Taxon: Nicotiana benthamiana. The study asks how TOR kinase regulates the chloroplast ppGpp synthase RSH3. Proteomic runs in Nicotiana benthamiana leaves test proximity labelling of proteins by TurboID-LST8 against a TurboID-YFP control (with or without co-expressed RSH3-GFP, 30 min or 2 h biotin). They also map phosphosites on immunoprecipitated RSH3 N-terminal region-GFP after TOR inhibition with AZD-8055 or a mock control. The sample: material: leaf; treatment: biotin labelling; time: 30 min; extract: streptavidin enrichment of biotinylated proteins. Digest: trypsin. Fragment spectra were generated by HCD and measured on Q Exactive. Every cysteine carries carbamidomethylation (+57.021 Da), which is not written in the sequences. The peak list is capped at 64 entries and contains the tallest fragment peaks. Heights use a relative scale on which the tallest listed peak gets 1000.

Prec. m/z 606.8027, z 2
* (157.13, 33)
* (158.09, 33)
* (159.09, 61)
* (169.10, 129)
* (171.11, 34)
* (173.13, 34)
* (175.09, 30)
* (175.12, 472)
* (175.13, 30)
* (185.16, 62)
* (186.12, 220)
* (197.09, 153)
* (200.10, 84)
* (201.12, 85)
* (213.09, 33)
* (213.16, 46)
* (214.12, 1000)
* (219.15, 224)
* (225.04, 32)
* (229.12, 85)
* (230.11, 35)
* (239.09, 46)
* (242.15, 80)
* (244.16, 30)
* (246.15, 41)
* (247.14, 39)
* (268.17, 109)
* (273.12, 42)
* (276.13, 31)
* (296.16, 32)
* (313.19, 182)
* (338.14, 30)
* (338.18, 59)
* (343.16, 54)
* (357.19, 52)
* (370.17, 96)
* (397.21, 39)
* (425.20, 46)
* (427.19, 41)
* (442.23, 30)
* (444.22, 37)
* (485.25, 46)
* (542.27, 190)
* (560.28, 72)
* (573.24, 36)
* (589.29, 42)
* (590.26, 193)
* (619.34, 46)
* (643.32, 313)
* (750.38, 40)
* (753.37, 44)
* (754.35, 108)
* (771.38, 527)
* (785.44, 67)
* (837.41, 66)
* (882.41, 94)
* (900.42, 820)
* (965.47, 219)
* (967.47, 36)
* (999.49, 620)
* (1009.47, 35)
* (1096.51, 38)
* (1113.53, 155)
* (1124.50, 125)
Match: none found
Observed mass: 1211.591 Da